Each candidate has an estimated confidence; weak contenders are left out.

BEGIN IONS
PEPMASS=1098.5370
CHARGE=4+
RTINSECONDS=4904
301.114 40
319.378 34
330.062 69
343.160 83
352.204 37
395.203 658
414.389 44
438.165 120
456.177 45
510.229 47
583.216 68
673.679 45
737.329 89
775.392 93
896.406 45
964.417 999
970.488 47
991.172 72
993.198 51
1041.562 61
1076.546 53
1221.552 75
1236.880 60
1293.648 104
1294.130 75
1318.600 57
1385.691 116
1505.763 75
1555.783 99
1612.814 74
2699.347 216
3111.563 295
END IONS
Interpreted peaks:
y3 395.203
y4 510.229
y8 964.417
y10 1221.552
y27++ 1555.783
b3 456.177
b3-H2O 438.165
int. NDA 301.114
int. IND 343.160
Possible identities:
1. EYYINDAGNQINNLALSVEVRYFEALGLEKPMPEDGYR - 0.60
Precursor neutral mass: 4390.119 Da

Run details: The sample: organism: Bacillus sp. Proteolytic enzyme: trypsin.